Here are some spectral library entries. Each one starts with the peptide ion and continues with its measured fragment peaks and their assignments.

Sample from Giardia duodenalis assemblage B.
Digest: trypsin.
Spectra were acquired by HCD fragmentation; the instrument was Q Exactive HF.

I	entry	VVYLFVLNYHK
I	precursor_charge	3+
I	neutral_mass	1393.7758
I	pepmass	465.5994
M/Z	rel. int.	ion
110.072	211	immonium H
115.087	241
120.081	887	immonium F
129.102	265	y1-H2O
130.086	108	y1-NH3
136.076	999	immonium Y
143.081	107
147.113	254	y1
157.133	75
171.133	59
171.149	861	a2
174.058	73
175.119	84
185.129	89
187.144	86
191.117	64
199.144	169	b2
201.123	97
218.150	241
219.113	58
219.150	136	internal-FV-CO
233.164	104	internal-LF-CO
235.144	161	internal-VY-CO
247.144	65	internal-FV
249.160	645	internal-YL-CO
261.159	69	internal-LF
263.138	156	internal-VY
266.161	87	y2-H2O
267.149	61	y2-NH3
277.155	288	internal-YL
284.169	208	y2
288.101	91
302.311	126
302.355	104
306.197	323
359.136	76
360.029	124
361.026	209
362.026	383
362.739	60
365.220	202
366.179	121
424.222	86	internal-YLF
432.087	260
447.233	69	y3
458.308	149
460.750	54	y7++
508.286	61
512.288	169
526.295	136
528.256	58	internal-LNYH
561.274	159	y4
571.395	96
583.322	316
596.861	158
597.359	191
632.377	154
639.384	193
674.362	286	y5
696.409	217
773.428	227	y6
774.420	61
920.500	328	y7
1033.577	92	y8
//
Confidence in the match: 99%

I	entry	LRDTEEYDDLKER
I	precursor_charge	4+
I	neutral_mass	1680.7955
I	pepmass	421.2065
M/Z	rel. int.	ion
119.049	87
120.081	377
129.102	999
130.086	145
132.077	118
136.076	917	immonium Y
147.113	230
157.134	170
170.093	89
171.076	105
173.128	422
175.119	292	y1
176.107	120
183.149	103
187.144	108
188.104	92
215.139	93
217.081	107	internal-DT
221.128	145
226.082	114
229.639	93
234.632	87	b4-H2O++
243.108	175
245.076	179
247.107	170
253.165	180	b2-NH3
254.161	120
265.118	152
270.193	91	b2
272.171	94
273.173	330	y4++
302.317	98
304.161	241	y2
321.682	545	y5-H2O++
330.687	101	y5++
345.188	90
373.220	138
385.219	148	b3
388.202	198	y6++
399.206	111
401.756	116
432.265	353	y3
457.271	141
458.273	148
468.251	152	b4-H2O
469.732	315	y7++
479.243	118
486.300	260
489.342	193
506.244	265
525.247	256	y8-H2O++
545.346	232	y4
592.331	220
595.274	130
599.385	327
600.375	138
615.313	189	b5
618.385	208
642.358	410	y5-H2O
660.372	180	y5
693.376	115
731.463	94
775.393	310	y6
802.495	94
//
Confidence in the match: 99%

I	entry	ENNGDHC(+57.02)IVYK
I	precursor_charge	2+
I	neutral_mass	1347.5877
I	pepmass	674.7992
M/Z	rel. int.	ion
102.056	81	a1
110.071	59	immonium H
120.081	614
129.102	714	y1-H2O
130.086	310	y1-NH3
136.076	308	immonium Y
147.113	762	y1
175.119	64
207.113	50
216.134	259
226.082	88	b2-H2O
234.145	999
235.110	101
244.092	65	b2
244.166	57
247.108	52
248.161	81
265.118	303
274.187	83
275.104	95
287.135	71
292.164	68	y2-H2O
293.113	547
302.328	86
310.176	541	y2
314.172	80
332.145	92
361.244	47
363.203	54
364.206	61
381.213	527
382.216	708
395.179	57
409.245	115	y3
422.171	59
423.174	143
440.180	91
441.183	156
510.198	99
528.216	72
529.307	53
544.277	55
545.280	260
553.257	74	y9++
610.279	50	y10++
615.759	106
638.302	112
656.310	910
657.303	225
657.786	51
665.796	287	precursor-H2O++
682.356	54	y5
809.266	85	b7-H2O
810.258	49
819.419	92	y6
827.276	88	b7
873.438	48
922.341	130	b8-H2O
940.356	96	b8
991.458	58	y8
1021.415	129	b9-H2O
1022.399	109	b9-NH3
1039.426	134	b9
1105.503	72	y9
//
Confidence in the match: 99%

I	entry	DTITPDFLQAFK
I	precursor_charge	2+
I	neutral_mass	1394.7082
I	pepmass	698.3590
M/Z	rel. int.	ion
101.071	137	immonium Q
102.055	104
104.053	105
110.072	141
120.081	523	immonium F
129.102	262	y1-H2O
130.065	83
130.086	87	y1-NH3
136.076	288
144.066	93
147.113	162	y1
155.081	134
157.134	98
159.092	304
160.079	86
175.119	299
183.149	186
185.129	143
185.165	194
187.144	224
189.087	234	a2
197.128	90
199.071	171	b2-H2O
201.124	104
205.100	115
207.113	250
211.144	94
213.087	129
213.159	159
215.085	128
215.139	377
216.231	145
217.082	390	b2
217.134	147
233.096	121
235.108	221
245.129	91
254.151	98
284.161	152
312.155	581	b3-H2O
330.167	158	b3
360.154	156	internal-PDF
383.191	133
413.203	103	b4-H2O
431.213	250	b4
450.246	136
483.258	136	y8++
493.278	121	y4
508.217	87
563.329	166
601.295	107	internal-PDFLQ
621.302	134
672.337	142	internal-PDFLQA
692.375	211
751.361	131
753.432	185	y6
805.456	87
864.451	83
868.457	139	y7
902.508	372
965.509	999	y8
1031.555	92
1049.532	180	y9-NH3
1066.554	381	y9
//
Confidence in the match: 99%

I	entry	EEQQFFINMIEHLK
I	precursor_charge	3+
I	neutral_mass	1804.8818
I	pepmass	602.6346
M/Z	rel. int.	ion
129.066	149
129.102	257	y1-H2O
130.087	76	y1-NH3
136.076	999
147.113	197	y1
157.134	76
167.082	140
175.120	170
183.150	145
187.144	121
195.076	231
201.124	110
211.144	76
212.105	92
213.086	239
223.073	77
228.135	140	internal-IN
231.099	163	a2
233.164	259	internal-FI-CO
239.114	82
240.098	313
241.082	437	b2-H2O
248.141	125
251.151	147	internal-HL
257.126	148	internal-QQ
259.092	78	b2
260.198	137	y2
261.161	119	internal-FI
267.151	238	internal-FF-CO
295.145	158	internal-FF
296.199	106
302.341	240
351.131	81
359.175	98	internal-INM
368.158	92
369.140	370	b3-H2O
380.194	199	internal-IEH
386.171	136
387.164	248
397.255	278	y3
423.203	80	internal-QFF
497.203	169	b4-H2O
515.214	90	b4
526.299	370	y4
534.238	114
552.306	76
572.814	81	y9++
625.357	175
639.381	474	y5
644.269	181	b5-H2O
662.288	138	b5
701.372	101	y11-H2O++
738.364	164
764.405	87
765.398	81	y12-H2O++
770.423	365	y6
779.430	264
851.451	88
867.439	182	y7-NH3
884.466	839	y7
892.511	141
997.546	362	y8
1144.629	105	y9
1291.725	95
//
Confidence in the match: 99%